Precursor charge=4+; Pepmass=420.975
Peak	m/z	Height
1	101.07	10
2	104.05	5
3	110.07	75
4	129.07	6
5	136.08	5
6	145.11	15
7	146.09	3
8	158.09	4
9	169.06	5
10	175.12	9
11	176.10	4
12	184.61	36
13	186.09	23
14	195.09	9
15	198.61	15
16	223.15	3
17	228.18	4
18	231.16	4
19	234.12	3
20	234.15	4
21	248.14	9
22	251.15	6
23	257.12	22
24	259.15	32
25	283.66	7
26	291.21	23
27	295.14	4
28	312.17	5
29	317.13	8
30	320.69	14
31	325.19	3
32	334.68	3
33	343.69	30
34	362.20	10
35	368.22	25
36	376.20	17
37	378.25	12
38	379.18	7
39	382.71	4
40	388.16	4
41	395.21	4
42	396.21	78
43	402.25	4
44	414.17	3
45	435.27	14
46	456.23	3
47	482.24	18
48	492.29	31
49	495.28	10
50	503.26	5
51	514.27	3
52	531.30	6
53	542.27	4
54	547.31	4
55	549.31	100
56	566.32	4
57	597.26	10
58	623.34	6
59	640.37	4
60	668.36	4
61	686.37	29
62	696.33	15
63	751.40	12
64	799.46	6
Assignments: 291.21: y1 +K[+144.1021], 378.25: y2 +S, 435.27: y3 +G, 492.29: y4 +G, 549.31: y5 +G, 686.37: y6 +H, 343.69: y6^2+, 799.46: y7 +L, 259.15: b1 +[+144.1021]-N, 396.21: b2 +H, 198.61: b2^2+, 495.28: b3 +V, 248.14: b3^2+, 566.32: b4 +A, 283.66: b4^2+, 623.34: b5 +G, 312.17: b5^2+, 751.40: b6 +Q, 376.20: b6^2+, 531.30: y5-H2O, 668.36: y6-H2O, 334.68: y6-H2O^2+, 379.18: b2-NH3, 231.16: a1, 368.22: a2, 129.07: int(AG), 158.09: int(GQ-CO), 186.09: int(GQ), 195.09: int(HG), 223.15: int(LH-CO), 251.15: int(LH), 257.12: int(AGQ), 317.13: int(GQM), 388.16: int(AGQM), 101.07: Imm-Q, 104.05: Imm-M, 110.07: Imm-H, 145.11: tag ion
Best hit: [+144.1021]-NHVAGQMLHGGGSK[+144.1021] - near certain, 99%
Modified residues: an iTRAQ 4-plex tag on the N-terminus and an iTRAQ 4-plex tag on K14
Chemical formula: C65[13C]6H117N23[15N]2O20S
Calculated mass: 1679.8769 Da
Intensity explained: 79%
Bond coverage: 13 of 13
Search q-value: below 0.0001
Protein: Carnitine O-acetyltransferase (Crat, P47934)
Observed mass: 1679.871 Da
Order not fixed by the main ion series: none

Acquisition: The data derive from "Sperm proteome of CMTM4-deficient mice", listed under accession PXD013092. Species: Mus musculus. Recorded for this sample: material: sperm; itraq mix: Cmtm4 knockout and wild type. Digestion: trypsin. The instrument used was Q Exactive.